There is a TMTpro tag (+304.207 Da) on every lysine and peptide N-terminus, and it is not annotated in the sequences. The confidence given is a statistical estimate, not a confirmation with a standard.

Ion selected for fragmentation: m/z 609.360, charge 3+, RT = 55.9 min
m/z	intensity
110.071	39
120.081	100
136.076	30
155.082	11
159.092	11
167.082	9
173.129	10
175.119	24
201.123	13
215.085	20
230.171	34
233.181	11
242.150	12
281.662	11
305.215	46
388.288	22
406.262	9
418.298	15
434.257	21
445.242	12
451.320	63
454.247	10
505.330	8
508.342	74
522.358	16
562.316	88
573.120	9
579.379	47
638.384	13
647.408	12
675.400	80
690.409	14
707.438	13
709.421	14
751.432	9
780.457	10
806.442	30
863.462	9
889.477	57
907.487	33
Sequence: EQLMTVLQAGK (secure)
Mods: only the fixed ones | Calculated mass: 1825.0629 Da | Share of listed intensity explained: 58% | Source protein: Myb-binding protein 1A (MYBBP1A, Q9BQG0) | Residues: 758-768 | Neutral mass: 1825.058 Da | Order taken from the database: V6-L7
Interpreted peaks: 451.32 is y1 | 508.34 is y2 | 579.38 is y3 | 707.44 is y4 | 434.26 is b1 | 562.32 is b2 | 675.40 is b3 | 806.44 is b4 | 907.49 is b5 | 690.41 is y4-NH3 | 889.48 is b5-H2O | 406.26 is a1 | 647.41 is a3 | 173.13 is int(TV-CO) | 201.12 is int(TV) | 242.15 is int(QL) | 305.22 is tag ion

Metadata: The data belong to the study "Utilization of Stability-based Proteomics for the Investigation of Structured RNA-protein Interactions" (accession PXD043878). Taxonomy: Homo sapiens. Experimental condition: strain: LNCaP; material: nuclear lysate. enzyme=trypsin. Instrument used: Orbitrap Exploris 480. Fragmentation used: HCD.